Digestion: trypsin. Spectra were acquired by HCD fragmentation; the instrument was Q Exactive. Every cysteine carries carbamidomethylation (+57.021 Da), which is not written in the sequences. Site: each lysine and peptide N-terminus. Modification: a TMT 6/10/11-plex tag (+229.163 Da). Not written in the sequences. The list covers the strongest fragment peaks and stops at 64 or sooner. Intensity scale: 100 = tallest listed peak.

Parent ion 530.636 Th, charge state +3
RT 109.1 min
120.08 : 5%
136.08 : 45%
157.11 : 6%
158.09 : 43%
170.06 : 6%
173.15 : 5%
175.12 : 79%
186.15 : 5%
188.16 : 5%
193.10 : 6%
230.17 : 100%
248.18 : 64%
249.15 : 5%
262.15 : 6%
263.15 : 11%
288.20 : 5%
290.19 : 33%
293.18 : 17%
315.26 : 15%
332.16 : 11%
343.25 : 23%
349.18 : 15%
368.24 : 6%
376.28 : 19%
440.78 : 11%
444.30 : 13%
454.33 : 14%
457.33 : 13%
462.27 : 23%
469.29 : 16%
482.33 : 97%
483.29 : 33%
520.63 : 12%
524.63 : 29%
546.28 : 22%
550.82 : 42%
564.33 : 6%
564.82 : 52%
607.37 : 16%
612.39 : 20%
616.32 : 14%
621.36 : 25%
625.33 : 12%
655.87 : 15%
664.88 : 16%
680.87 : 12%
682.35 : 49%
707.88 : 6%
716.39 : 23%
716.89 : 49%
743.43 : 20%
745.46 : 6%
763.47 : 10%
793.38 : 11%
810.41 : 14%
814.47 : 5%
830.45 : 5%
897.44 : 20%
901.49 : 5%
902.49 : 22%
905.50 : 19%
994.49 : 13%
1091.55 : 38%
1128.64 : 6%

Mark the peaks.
{"imm. Y": 136.08, "y1-H2O": 157.11, "y1-NH3": 158.09, "y1": 175.12, "whole tag": 230.17, "y2": 262.15, "b3-NH3²⁺": 290.19, "a1": 315.26, "y3-NH3": 332.16, "b1": 343.25, "y3": 349.18, "y4": 462.27, "b2-NH3": 482.33, "b7²⁺": 483.29, "parent-H2O³⁺": 524.63, "y10²⁺": 546.28, "b8²⁺": 564.82, "b9²⁺": 621.36, "y5": 625.33, "b10-H2O²⁺": 655.87, "b10²⁺": 664.88, "y6": 682.35, "b5-NH3": 763.47, "y7-NH3": 793.38, "y7": 810.41, "y8": 897.44, "y9": 994.49, "y10": 1091.55, "b8": 1128.64}

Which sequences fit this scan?
#1 LRPPSQGYLSSR (prob. 99%)

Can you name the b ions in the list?
b1, b7, b8, b9 and b10.

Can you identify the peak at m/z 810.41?
The peak at m/z 810.41 belongs to y7, i.e. the last 7 residues (QGYLSSR), charge 1+.